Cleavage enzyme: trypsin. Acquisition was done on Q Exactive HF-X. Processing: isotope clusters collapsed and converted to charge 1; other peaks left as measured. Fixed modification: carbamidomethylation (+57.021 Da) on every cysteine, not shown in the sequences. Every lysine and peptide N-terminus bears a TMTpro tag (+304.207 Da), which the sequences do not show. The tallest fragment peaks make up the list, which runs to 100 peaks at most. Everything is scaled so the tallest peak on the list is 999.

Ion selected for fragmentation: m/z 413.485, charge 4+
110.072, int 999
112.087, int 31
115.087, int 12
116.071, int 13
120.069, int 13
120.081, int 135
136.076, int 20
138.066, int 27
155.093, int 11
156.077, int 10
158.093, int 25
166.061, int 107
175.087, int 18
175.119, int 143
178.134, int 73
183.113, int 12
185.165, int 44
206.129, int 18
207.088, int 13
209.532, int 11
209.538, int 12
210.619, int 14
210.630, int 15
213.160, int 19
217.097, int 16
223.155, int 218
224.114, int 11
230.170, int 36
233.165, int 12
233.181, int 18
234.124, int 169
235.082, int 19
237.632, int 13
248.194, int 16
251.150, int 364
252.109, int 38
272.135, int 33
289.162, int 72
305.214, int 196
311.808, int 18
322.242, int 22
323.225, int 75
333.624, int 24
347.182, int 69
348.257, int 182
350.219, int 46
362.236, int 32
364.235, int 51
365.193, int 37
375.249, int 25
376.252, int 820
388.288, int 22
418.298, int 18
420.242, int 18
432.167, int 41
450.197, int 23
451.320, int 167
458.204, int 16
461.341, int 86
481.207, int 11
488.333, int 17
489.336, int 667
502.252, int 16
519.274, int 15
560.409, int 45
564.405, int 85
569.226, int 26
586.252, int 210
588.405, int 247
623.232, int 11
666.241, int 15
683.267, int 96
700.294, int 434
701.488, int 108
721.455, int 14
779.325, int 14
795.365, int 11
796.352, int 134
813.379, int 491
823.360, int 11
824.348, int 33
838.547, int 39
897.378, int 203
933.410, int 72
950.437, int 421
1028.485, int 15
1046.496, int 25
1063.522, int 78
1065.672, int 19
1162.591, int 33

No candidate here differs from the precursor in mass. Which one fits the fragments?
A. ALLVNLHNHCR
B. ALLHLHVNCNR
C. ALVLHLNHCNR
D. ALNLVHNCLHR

Best fit: C

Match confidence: 99%
Assignments: y1 at 175.119; y2 at 289.162; y4 at 586.252; y5 at 700.294; y6 at 813.379; y7 at 950.437; y8 at 1063.522; y9 at 1162.591; b1 at 376.252; b2 at 489.336; b3 at 588.405; b4 at 701.488; b5 at 838.547; b7 at 1065.672; y1-NH3 at 158.093; y2-NH3 at 272.135; y3-NH3 at 432.167; y4-NH3 at 569.226; y5-NH3 at 683.267; y6-NH3 at 796.352; y7-NH3 at 933.410; y8-NH3 at 1046.496; a1 at 348.257; a2 at 461.341; a3 at 560.409; internal LV-CO at 185.165; internal LV at 213.160; internal LH-CO at 223.155; internal NH-CO at 224.114; internal LH at 251.150; internal NH at 252.109; internal VLH at 350.219; internal LHL at 364.235; internal HLN at 365.193; internal HLNH at 502.252; imm(H) at 110.072; imm(R-NH3) at 112.087; tag ion at 305.214